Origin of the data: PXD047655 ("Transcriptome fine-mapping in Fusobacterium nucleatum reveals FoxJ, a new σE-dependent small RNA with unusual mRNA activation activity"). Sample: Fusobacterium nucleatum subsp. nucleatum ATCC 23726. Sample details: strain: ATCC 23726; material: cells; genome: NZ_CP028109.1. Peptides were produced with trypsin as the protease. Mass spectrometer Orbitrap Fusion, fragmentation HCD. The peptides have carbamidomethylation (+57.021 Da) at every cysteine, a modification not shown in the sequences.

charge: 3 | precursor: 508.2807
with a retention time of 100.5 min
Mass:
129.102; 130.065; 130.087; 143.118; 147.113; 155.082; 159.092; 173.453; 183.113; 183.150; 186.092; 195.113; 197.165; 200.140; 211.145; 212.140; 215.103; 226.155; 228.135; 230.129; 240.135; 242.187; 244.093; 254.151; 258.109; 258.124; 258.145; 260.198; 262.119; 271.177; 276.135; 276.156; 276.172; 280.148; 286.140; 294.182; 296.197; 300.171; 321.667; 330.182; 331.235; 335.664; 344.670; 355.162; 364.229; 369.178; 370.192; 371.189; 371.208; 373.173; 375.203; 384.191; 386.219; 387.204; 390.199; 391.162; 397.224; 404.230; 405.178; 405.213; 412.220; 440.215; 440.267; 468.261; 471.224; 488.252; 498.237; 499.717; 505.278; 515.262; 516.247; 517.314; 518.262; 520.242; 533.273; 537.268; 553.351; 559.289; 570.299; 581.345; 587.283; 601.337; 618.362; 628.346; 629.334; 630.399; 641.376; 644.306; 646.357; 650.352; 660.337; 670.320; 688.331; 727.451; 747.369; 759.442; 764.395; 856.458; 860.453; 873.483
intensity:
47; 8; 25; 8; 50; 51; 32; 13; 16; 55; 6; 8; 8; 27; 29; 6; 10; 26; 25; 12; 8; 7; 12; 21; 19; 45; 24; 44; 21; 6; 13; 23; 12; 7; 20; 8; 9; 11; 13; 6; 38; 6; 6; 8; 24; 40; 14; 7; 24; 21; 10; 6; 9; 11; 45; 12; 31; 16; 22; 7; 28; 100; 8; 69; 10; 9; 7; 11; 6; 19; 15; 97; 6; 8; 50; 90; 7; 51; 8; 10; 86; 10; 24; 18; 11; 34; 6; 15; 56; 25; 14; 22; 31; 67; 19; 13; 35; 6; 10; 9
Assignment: KFQEILNIFNEK, 99%
Mods: none; Formula: C71H111N17O20; Calculated mass: 1521.8191 Da; Intensity explained: 33%; Cleavages seen: 10 of 11; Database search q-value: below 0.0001; Source protein: Uncharacterized protein (HMPREF0397_0616, D5RBN1); Order not shown by the fragments: K1-F2
Annotated peaks: 129.10 y1-H2O, 130.09 y1-NH3, 147.11 y1, 258.15 y2-H2O, 276.16 y2, 276.17 b2, 373.17 y3-NH3, 375.20 internal NIF, 386.22 b3-H2O, 387.20 b3-NH3, 390.20 y3, 391.16 internal FNE, 404.23 b3, 405.18 internal FQE, 505.28 a4, 515.26 b4-H2O, 516.25 b4-NH3, 518.26 internal FQEI, 520.24 y4-NH3, 533.27 b4, 537.27 y4, 618.36 a5, 628.35 b5-H2O, 629.33 b5-NH3, 646.36 b5, 650.35 y5, 747.37 y6-NH3, 759.44 b6, 764.40 y6, 856.46 b7-NH3, 860.45 y7-NH3, 873.48 b7